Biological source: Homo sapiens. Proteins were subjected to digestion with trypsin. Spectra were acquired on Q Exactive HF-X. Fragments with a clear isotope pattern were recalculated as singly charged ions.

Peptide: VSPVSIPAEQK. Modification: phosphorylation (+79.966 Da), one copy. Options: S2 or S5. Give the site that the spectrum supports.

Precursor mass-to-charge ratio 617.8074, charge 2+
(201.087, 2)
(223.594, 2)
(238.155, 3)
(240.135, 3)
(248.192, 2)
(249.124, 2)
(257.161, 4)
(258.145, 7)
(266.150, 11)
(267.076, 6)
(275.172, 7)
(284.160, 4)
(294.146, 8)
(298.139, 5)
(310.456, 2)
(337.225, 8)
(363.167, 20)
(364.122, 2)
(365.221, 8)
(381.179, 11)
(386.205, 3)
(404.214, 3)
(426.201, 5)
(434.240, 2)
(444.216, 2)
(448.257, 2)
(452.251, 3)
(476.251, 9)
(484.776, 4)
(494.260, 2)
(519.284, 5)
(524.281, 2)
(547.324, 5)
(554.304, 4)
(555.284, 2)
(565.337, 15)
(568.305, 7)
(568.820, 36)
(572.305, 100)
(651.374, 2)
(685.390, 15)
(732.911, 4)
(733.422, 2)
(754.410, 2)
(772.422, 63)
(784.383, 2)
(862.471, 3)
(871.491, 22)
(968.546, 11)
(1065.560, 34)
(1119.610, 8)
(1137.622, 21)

The site of modification is S2; the peptide is VS(ph)PVSIPAEQK. The ion evidence from y_7 at 772.422, y_8 at 871.491 and y_9 at 968.546 matches a modified S2 and not a modification on S5.

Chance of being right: 99%
Peak labels: internal AE = 201.087 | y_2-H2O = 257.161 | y_2-NH3 = 258.145 | b_3-H3PO4 = 266.150 | b_2 = 267.076 | y_2 = 275.172 | internal PVS = 284.160 | internal PAE = 298.139 | b_4-H3PO4 = 365.221 | y_3-H2O = 386.205 | y_3 = 404.214 | internal PAEQ = 426.201 | b_5-H3PO4 = 452.251 | y_9 2+ = 484.776 | y_10-H3PO4 2+ = 519.284 | y_5-NH3 = 555.284 | b_6-H3PO4 = 565.337 | precursor-H3PO4 2+ = 568.820 | y_5 = 572.305 | y_6 = 685.390 | b_8-H3PO4 = 733.422 | y_7-H2O = 754.410 | y_7 = 772.422 | b_9-H3PO4 = 862.471 | y_8 = 871.491 | y_9 = 968.546